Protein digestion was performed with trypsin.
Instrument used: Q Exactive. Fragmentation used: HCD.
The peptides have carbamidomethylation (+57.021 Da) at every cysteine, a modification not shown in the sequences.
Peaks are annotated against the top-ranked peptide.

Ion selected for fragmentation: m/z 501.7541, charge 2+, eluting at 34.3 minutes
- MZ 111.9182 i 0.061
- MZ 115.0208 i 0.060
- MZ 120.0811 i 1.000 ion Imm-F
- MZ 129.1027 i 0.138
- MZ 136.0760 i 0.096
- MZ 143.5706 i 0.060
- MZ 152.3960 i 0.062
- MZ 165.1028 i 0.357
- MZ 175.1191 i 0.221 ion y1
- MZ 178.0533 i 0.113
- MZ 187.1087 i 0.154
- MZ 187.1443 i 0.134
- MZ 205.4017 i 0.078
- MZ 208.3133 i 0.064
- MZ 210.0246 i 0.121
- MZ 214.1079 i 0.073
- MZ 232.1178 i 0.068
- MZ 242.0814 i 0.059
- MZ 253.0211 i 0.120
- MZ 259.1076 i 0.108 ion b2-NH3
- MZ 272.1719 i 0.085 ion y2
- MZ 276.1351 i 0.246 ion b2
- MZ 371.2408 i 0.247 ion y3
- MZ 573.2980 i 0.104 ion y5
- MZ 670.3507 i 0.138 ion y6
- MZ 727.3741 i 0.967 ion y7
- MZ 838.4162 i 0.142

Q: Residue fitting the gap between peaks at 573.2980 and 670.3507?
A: The gap equals 97.0527 and corresponds to proline (P), which has a residue mass of 97.0528.

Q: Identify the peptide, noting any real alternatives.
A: FQGPSDVPR
How sure: near certain

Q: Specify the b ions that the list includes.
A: b2.